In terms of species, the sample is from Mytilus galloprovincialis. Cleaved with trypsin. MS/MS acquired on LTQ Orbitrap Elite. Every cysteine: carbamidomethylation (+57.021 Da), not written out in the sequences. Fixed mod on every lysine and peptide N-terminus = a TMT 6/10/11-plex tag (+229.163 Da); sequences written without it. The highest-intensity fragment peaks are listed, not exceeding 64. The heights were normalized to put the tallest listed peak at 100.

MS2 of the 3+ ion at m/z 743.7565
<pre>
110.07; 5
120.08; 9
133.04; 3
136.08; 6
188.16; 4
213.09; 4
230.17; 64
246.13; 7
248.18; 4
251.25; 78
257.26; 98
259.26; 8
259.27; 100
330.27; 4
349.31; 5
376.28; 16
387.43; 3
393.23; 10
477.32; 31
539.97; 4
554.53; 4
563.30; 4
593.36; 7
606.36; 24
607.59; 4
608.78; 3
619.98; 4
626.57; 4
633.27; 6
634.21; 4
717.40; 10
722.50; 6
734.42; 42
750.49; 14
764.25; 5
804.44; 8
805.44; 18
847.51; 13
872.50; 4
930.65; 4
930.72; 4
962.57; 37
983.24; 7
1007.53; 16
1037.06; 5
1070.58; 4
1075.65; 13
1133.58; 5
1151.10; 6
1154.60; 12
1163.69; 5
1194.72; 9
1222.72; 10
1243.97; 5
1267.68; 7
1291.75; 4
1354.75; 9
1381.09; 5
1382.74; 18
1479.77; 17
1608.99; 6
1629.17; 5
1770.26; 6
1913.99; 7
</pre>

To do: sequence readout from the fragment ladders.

The uncharged mass of the precursor at m/z 743.7565 (3+) is 2228.248 Da.

y fragments, read from the C-terminus, starting with one water and one proton (19.018):
y1 376.28: +357.26 = K(+229.16)
y2 477.32: +101.04 = T
y3 606.36: +129.04 = E
y4 734.42: +128.06 = Q
y5 847.51: +113.09 = L/I
y6 1007.53: +160.02 = C(+57.02)
y7 1154.60: +147.07 = F
y8 1267.68: +113.08 = L/I
y10 1479.77: +212.09 = maybe D + P; order not shown
Last y -> MH+ (whole peptide): 749.48 = maybe K(+229.16) + Y, after taking off the terminal +229.16; order not shown

b ladder, read from the N-terminal end, beginning with a proton (1.007):
b1 393.23: +392.22 = Y with the terminal +229.16
b2 750.49: +357.26 = K(+229.16)
b4 962.57: +212.08 = maybe D + P; order not shown
b5 1075.65: +113.08 = L/I
b6 1222.72: +147.07 = F
b7 1382.74: +160.02 = C(+57.02)

Combined: YK{212.08}LFCLQETK. These steps give only the mass of each gap. Read L as L or I.

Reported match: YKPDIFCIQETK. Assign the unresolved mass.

PD weighs 212.080, for the gap of 212.08.
Total: 2228.248 Da calculated, 2228.248 Da from the precursor.

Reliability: very strong, 99%
Assignments: 376.28 = y1 +K, 477.32 = y2 +T, 606.36 = y3 +E, 734.42 = y4 +Q, 847.51 = y5 +I, 1007.53 = y6 +C, 1154.60 = y7 +F, 1267.68 = y8 +I, 1479.77 = y10 +PD, 393.23 = b1 +Y, 750.49 = b2 +K, 962.57 = b4 +PD, 1075.65 = b5 +I, 1222.72 = b6 +F, 1382.74 = b7 +C, 717.40 = y4-NH3, 722.50 = a2, 1354.75 = a7, 633.27 = int(PDIFC), 120.08 = immonium F, 133.04 = immonium C(cam), 136.08 = immonium Y, 230.17 = cleaved tag